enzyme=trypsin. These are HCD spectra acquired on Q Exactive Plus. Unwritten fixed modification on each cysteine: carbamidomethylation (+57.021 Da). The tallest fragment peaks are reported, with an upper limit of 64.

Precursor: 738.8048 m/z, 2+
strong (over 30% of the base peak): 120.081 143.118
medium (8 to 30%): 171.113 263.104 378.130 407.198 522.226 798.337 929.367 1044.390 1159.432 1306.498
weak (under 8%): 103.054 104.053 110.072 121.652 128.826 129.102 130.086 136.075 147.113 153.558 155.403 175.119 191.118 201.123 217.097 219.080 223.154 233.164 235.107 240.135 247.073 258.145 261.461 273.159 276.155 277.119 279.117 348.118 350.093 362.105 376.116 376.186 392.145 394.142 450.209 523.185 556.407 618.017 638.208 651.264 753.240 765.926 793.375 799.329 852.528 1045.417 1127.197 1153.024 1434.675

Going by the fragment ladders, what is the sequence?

Taking the precursor at m/z 738.8048 with its charge of 2+, we get a neutral mass of 1475.595 Da.

y series read C-terminus first; origin at water plus a proton (19.018):
y1 147.113: +128.095 = K
y2 276.155: +129.042 = E
y3 407.198: +131.043 = M
y4 522.226: +115.028 = D
y5 651.264: +129.038 = E
y6 798.337: +147.073 = F
y7 929.367: +131.030 = M
y8 1044.390: +115.023 = D
y9 1159.432: +115.042 = D
y10 1306.498: +147.066 = F
Gap between the last y ion and the whole peptide (MH+): 170.10 = a gap that could be A + V, or G + L/I

Result: [170.10 Da]FDDMFEDMEK, incomplete where a mass is shown.

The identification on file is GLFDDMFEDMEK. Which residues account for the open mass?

- GL: calculated 170.106, observed 170.10
Peptide mass: 1475.595 Da (calculated).

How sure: 99%
Assignments: 104.053 (imm. M) | 120.081 (imm. F) | 129.102 (y1-18) | 130.086 (y1-17) | 143.118 (a2) | 147.113 (y1) | 171.113 (b2) | 219.080 (int(DM-28)) | 235.107 (int(FD-28)) | 247.073 (int(DM)) | 258.145 (y2-18) | 263.104 (int(FD)) | 276.155 (y2) | 277.119 (int(FE)) | 279.117 (int(MF)) | 362.105 (int(DDM)) | 376.116 (int(EDM)) | 376.186 (int(LFD)) | 378.130 (int(FDD)) | 392.145 (int(FED)) | 394.142 (int(DMF)) | 407.198 (y3) | 522.226 (y4) | 523.185 (int(DMFE)) | 651.264 (y5) | 798.337 (y6) | 929.367 (y7) | 1044.390 (y8) | 1159.432 (y9) | 1306.498 (y10)